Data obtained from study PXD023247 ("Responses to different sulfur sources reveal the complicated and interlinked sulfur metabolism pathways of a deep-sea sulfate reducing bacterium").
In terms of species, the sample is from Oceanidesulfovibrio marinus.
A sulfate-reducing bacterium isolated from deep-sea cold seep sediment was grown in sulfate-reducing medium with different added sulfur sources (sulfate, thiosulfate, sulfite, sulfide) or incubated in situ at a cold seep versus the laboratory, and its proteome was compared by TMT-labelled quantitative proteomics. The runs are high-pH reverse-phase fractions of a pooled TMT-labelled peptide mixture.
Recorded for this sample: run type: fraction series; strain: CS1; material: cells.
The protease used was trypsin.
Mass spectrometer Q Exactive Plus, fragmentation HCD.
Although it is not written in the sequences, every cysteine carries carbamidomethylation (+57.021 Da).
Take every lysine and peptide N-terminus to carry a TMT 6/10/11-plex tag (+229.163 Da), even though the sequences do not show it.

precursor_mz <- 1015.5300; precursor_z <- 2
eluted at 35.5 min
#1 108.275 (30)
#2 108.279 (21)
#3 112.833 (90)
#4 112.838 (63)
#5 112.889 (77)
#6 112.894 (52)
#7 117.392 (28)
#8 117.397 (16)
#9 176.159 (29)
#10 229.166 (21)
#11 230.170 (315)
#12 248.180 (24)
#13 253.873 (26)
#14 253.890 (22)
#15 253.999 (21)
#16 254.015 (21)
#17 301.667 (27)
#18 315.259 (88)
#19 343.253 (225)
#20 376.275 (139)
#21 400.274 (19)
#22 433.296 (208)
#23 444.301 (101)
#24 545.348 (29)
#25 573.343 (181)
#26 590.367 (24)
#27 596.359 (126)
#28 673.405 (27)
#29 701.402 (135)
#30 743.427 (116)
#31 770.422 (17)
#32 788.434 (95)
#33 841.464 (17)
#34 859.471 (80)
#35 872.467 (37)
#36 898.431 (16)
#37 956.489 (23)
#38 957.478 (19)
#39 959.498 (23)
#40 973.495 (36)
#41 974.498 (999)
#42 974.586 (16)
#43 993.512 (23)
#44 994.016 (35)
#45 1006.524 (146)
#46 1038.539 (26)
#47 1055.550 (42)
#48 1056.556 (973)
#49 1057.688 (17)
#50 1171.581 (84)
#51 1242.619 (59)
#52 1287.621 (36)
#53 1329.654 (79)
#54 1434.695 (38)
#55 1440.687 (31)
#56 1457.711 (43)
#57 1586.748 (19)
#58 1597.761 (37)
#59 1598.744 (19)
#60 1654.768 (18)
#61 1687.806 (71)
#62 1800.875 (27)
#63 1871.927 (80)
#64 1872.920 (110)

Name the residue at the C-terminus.
Lysine, written K.

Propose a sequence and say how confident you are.
1) LTEQSADPSEFYGK, firm

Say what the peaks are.
376.275 [y1]; 433.296 [y2]; 596.359 [y3]; 743.427 [y4]; 872.467 [y5]; 959.498 [y6]; 1056.556 [y7]; 1171.581 [y8]; 1242.619 [y9]; 1329.654 [y10]; 1457.711 [y11]; 1586.748 [y12]; 1687.806 [y13]; 343.253 [b1]; 444.301 [b2]; 573.343 [b3]; 701.402 [b4]; 788.434 [b5]; 859.471 [b6]; 974.498 [b7]; 1287.621 [b10]; 1434.695 [b11]; 1597.761 [b12]; 1654.768 [b13]; 1038.539 [y7-H2O]; 1440.687 [y11-NH3]; 770.422 [b5-H2O]; 841.464 [b6-H2O]; 956.489 [b7-H2O]; 957.478 [b7-NH3]; 315.259 [a1]; 545.348 [a3]; 673.405 [a4]; 1006.524 [parent-H2O^2+]; 230.170 [cleaved tag]

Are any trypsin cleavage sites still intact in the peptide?
It has none.